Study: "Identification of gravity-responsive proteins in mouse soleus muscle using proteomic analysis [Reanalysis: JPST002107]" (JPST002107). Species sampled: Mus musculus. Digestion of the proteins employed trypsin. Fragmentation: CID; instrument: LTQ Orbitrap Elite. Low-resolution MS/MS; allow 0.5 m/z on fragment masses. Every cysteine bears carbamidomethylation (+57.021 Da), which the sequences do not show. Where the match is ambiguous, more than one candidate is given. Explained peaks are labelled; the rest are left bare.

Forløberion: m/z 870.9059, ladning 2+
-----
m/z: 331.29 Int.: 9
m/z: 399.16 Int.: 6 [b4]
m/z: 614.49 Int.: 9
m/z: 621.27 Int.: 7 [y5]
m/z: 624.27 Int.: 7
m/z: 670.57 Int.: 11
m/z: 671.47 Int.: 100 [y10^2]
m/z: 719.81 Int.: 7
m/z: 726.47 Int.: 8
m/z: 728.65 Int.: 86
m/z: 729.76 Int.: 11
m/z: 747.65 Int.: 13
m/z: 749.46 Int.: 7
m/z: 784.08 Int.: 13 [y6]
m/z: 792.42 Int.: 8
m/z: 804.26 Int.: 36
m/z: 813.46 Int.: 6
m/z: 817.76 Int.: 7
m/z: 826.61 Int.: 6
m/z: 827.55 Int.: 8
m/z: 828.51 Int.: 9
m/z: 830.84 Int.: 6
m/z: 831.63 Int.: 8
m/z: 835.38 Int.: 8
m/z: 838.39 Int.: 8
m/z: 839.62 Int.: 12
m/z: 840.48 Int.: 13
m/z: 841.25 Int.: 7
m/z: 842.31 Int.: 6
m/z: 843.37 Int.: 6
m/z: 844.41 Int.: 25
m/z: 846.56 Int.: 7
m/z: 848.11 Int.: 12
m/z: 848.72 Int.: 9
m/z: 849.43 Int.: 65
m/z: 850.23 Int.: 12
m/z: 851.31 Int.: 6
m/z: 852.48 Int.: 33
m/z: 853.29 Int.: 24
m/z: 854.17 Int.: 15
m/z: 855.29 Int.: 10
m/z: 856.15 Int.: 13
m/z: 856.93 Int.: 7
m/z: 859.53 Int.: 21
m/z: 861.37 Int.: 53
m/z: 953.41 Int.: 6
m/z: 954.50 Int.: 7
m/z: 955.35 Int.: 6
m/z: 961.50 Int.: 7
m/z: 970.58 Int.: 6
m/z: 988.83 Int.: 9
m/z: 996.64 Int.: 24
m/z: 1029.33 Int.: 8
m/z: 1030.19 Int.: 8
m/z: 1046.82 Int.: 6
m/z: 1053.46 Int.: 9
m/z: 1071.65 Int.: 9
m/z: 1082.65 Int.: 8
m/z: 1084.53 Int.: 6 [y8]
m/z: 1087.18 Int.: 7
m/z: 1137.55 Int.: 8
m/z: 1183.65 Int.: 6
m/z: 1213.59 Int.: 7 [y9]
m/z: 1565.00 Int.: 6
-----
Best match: IDVAEEEK(carb)YDMEVK
Confidence: very low
Not ruled out: IDVAEEEKYDMEVK(carb) - very low